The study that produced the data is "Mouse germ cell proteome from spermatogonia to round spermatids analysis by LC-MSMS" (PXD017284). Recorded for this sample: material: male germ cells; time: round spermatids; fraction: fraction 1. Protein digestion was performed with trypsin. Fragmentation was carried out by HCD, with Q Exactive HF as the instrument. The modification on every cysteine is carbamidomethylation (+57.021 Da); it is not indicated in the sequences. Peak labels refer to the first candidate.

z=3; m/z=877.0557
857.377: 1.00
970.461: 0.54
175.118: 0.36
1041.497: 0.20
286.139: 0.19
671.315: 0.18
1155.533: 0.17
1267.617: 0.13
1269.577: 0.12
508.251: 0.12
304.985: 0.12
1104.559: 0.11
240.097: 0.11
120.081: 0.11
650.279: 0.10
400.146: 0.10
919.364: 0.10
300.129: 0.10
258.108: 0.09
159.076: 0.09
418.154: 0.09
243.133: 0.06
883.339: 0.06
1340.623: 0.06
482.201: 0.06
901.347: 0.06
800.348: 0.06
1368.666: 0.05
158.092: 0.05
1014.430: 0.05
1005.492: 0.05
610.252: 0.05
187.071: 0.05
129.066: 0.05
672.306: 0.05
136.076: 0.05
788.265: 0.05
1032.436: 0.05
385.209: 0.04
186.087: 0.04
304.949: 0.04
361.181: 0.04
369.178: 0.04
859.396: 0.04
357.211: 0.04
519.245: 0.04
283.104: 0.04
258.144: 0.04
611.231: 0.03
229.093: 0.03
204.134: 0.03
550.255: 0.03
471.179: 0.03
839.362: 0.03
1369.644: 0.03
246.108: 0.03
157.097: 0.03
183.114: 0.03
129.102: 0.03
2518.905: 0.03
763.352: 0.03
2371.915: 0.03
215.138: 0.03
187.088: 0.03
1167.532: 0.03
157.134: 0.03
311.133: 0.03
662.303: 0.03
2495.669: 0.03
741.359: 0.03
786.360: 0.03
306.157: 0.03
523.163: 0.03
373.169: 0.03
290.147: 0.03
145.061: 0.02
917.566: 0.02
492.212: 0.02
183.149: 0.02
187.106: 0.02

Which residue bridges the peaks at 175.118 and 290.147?
Here the gap is 115.029, a match for aspartate (D) with its residue mass of 115.027.

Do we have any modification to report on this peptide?
No reportable modification.

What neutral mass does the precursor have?
From (m/z − 1.00728) × 3 we get 2628.145 Da.

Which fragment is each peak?
175.12 → y(1) +R
290.15 → y(2) +D
361.18 → y(3) +A
508.25 → y(4) +F
671.32 → y(5) +Y
800.35 → y(6) +E
857.38 → y(7) +G
970.46 → y(8) +I
1041.50 → y(9) +A
1155.53 → y(10) +N
1269.58 → y(11) +N
1340.62 → y(12) +A
159.08 → b(2) +TG
246.11 → b(3) +S
418.15 → b(5) +GD
919.36 → b(10)
1032.44 → b(11) +L
158.09 → y(1)-NH3
839.36 → y(7)-H2O
662.30 → y(12)-NH3^2
400.15 → b(5)-H2O
471.18 → b(6)-H2O
788.27 → b(9)-H2O
901.35 → b(10)-H2O
1014.43 → b(11)-H2O
145.06 → internal GS
186.09 → internal AN
187.07 → internal DA
215.14 → internal LE-CO
229.09 → internal NN
240.10 → internal EQ-H2O
243.13 → internal LE
258.11 → internal EQ
300.13 → internal ANN
120.08 → immonium F
136.08 → immonium Y

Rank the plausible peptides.
TGSGDADDSLLEQANNAIGEYFADR
Confidence in the match: 0.99
Alternative assignments: -

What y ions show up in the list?
y1, y2, y3, y4, y5, y6, y7, y8, y9, y10, y11 and y12.